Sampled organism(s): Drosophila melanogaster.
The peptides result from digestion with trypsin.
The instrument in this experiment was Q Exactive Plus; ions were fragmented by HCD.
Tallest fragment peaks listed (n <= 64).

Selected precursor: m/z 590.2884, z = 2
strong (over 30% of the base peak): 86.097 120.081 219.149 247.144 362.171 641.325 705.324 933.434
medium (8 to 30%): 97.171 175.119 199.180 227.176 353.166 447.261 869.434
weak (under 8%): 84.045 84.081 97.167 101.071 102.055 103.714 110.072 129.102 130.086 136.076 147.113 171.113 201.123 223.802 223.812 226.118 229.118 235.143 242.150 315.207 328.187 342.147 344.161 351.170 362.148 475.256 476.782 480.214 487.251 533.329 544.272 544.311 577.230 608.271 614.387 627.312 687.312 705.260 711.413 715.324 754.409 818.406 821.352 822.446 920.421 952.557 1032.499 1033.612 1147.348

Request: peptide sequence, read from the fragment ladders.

The precursor at m/z 590.2884 with charge 2+ has a neutral mass of 1178.562 Da.

y ions: C-terminus first, starting mass water plus a proton (19.018):
y1 147.113: +128.095 = K
y3 351.170: +204.057 = possibly G + M(+15.99)
y4 480.214: +129.044 = E
y ion 608.271: +128.057 = possibly Q, or A + G
y ion 705.324: +97.053 = P
y ion 818.406: +113.082 = L/I
y ion 933.434: +115.028 = D
y ion 1032.499: +99.065 = V
Step from the final y ion to the whole peptide (MH+): 147.07 = F

From a start of one proton (1.007), the b ions read from the N-terminal end:
b2 247.144: +246.137 = possibly F + V
b3 362.171: +115.027 = D
b4 475.256: +113.085 = L/I

Reading, N- to C-terminus: FVDLP{128.057}E{204.057}K (unresolved stretches are given as masses). Mass does not tell L from I, so L stands for either.

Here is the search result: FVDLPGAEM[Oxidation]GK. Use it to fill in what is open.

The gap of 128.057 is GA, calculated 128.059.
The gap of 204.057 is M[Oxidation]G, calculated 204.057.
The whole peptide comes to 1178.564 Da, against 1178.562 measured.

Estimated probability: 99%
Annotated peaks: y1 (147.113), y3 (351.170), y4 (480.214), y6 (608.271), y7 (705.324), y7++ (353.166), y8 (818.406), y9 (933.434), y10 (1032.499), b2 (247.144), b3 (362.171), b4 (475.256), y1-H2O (129.102), y1-NH3 (130.086), y5-CH4SO (487.251), y6-CH4SO (544.272), y7-CH4SO (641.325), y7-H2O (687.312), y8-CH4SO (754.409), y9-CH4SO (869.434), b3-H2O (344.161), a2 (219.149), a4 (447.261), int DL-CO (201.123), int PGA (226.118), int DL (229.118), int VDL (328.187), imm E-H2O (84.045), imm K-NH3 (84.081), imm L/I (86.097), imm E (102.055), imm F (120.081)